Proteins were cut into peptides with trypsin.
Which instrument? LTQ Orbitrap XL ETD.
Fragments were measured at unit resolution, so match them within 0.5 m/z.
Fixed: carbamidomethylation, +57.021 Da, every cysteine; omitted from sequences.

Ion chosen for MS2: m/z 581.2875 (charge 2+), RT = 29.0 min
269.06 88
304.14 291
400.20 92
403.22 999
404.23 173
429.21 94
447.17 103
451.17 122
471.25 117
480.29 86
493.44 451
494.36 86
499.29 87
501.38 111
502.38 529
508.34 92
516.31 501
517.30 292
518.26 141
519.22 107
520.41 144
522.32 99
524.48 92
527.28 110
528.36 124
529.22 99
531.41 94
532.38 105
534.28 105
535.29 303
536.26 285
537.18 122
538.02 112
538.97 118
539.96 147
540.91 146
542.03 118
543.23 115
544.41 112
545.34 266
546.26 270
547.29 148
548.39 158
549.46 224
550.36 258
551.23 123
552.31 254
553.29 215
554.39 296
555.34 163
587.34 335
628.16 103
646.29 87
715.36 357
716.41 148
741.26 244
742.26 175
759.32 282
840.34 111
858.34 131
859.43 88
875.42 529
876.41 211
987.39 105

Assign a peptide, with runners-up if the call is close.
GTQCQAIVER
Confidence: very strong

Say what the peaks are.
b3-H2O (269.06), y2 (304.14), y3 (403.22), y3 M+1 (404.23), b4-H2O or y7-H2O++ (429.21), b4 (447.17), y4-NH3 (499.29), y8++ (502.38), y4 (516.31), y5 (587.34), b6 (646.29), y6 (715.36), y6 M+1 (716.41), b7 (759.32), b8-H2O (840.34), b8 (858.34), b8 M+1 (859.43), y7 (875.42), y7 M+1 (876.41), b9 (987.39)

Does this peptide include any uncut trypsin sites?
None.

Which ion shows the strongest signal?
m/z: 403.22 | Ion: y3 | Description: the last 3 residues (VER), charge 1+

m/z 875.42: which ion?
m/z 875.42 is labelled y7, which refers to the last 7 residues (CQAIVER), charge 1+.